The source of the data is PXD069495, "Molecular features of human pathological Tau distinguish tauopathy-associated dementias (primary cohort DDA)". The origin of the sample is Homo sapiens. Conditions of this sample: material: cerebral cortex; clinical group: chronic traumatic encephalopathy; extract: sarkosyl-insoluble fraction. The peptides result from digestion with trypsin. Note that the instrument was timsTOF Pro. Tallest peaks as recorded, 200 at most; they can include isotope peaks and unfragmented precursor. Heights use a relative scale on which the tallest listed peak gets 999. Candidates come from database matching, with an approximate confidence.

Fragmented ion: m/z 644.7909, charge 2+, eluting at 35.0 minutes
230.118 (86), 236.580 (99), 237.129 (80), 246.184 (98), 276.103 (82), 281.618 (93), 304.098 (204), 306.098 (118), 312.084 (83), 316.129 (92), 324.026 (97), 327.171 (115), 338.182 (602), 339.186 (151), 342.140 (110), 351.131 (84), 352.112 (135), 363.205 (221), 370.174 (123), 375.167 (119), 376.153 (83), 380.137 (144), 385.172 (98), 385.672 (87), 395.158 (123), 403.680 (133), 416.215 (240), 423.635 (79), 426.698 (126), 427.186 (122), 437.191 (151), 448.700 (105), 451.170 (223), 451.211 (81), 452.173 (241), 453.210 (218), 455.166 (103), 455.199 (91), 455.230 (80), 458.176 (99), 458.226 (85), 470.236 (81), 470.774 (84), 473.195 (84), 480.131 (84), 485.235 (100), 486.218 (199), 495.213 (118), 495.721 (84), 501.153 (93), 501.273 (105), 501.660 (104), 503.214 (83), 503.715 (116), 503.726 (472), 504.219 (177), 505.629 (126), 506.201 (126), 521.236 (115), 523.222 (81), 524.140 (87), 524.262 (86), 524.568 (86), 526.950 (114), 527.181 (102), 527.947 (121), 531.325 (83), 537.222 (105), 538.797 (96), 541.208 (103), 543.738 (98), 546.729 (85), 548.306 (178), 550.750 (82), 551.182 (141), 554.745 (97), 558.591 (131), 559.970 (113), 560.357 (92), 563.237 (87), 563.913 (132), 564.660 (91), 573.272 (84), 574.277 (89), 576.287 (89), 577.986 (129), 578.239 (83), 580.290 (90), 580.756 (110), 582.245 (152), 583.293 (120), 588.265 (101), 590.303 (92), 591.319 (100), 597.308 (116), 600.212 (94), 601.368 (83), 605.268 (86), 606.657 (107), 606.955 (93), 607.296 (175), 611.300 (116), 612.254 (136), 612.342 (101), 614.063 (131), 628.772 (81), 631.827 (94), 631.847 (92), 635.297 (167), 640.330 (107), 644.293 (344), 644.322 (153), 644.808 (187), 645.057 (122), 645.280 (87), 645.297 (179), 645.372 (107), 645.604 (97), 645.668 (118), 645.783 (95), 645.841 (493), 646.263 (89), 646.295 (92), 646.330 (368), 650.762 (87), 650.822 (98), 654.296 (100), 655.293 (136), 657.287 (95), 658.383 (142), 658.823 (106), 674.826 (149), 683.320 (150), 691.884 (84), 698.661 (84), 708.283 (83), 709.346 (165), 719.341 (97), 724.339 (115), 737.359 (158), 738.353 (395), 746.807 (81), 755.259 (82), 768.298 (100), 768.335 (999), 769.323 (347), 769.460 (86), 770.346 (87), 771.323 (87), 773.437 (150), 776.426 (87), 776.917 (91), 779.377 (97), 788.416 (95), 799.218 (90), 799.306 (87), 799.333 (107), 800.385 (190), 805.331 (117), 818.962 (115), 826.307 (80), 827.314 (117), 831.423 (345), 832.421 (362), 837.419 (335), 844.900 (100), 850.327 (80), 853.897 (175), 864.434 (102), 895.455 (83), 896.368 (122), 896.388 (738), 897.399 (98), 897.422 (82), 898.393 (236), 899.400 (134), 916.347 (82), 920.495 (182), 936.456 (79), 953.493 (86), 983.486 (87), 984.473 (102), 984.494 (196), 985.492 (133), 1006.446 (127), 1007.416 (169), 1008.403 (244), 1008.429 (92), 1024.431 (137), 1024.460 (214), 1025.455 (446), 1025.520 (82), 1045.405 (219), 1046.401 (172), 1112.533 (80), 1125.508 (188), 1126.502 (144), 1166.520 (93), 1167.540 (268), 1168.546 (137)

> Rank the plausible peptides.
YTQQWEDYR (99%)

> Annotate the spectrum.
338.182 is y2, 339.186 is y2 isotope, 375.167 is b3-H2O, 376.153 is b3-NH3, 448.700 is y6 2+, 453.210 is y3, 503.726 is y7-H2O 2+, 521.236 is b4, 554.745 is y8-NH3 2+, 582.245 is y4, 768.335 is y5, 896.388 is y6, 897.399 is y6 isotope, 1006.446 is y7-H2O, 1007.416 is y7-NH3, 1024.460 is y7, 1125.508 is y8, 1126.502 is y8 isotope

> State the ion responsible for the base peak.
m/z 768.335 corresponds to y5, i.e. the last 5 residues (WEDYR), charge 1+.

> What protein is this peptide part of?
Cullin-1 (CUL1, Q13616), residues 119 to 127.

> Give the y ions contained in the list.
y2, y3, y4, y5, y6, y7 and y8.